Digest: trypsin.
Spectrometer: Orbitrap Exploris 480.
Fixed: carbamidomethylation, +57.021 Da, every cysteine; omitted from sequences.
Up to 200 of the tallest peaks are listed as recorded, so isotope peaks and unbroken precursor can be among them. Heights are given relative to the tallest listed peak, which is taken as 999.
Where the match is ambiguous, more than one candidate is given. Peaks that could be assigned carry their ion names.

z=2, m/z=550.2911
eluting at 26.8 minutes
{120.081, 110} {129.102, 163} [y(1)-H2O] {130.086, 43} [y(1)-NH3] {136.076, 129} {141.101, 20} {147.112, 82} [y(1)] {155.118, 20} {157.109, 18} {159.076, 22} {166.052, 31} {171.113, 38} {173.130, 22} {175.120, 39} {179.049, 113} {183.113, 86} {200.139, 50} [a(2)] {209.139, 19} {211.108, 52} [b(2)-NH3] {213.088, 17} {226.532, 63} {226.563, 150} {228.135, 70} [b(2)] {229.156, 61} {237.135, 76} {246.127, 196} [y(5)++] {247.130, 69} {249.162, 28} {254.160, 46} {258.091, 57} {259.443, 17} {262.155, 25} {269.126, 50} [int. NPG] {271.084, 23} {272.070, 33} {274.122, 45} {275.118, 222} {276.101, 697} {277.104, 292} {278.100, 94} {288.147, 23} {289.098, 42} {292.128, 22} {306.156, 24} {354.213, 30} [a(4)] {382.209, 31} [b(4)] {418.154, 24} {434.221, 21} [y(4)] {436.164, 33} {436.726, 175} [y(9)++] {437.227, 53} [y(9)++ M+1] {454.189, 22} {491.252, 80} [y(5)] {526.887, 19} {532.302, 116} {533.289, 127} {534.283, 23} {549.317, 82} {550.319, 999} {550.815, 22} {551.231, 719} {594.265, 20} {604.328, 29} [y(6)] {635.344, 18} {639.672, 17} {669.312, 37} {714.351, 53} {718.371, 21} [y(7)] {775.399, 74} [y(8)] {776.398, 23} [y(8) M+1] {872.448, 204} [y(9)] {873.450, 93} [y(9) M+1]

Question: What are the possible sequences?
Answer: LNPGNIGSAEK, very strong, 99%

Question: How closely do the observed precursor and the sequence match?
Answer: The mass error is +0.6 ppm, as the calculated m/z is 550.2907.

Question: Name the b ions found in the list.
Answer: b2 and b4.

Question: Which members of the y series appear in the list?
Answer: y1, y4, y5, y6, y7, y8 and y9.

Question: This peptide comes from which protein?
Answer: 4-hydroxy-3-methylbut-2-en-1-yl diphosphate synthase (flavodoxin) (ispG, H9UBC8), residues 104 to 114.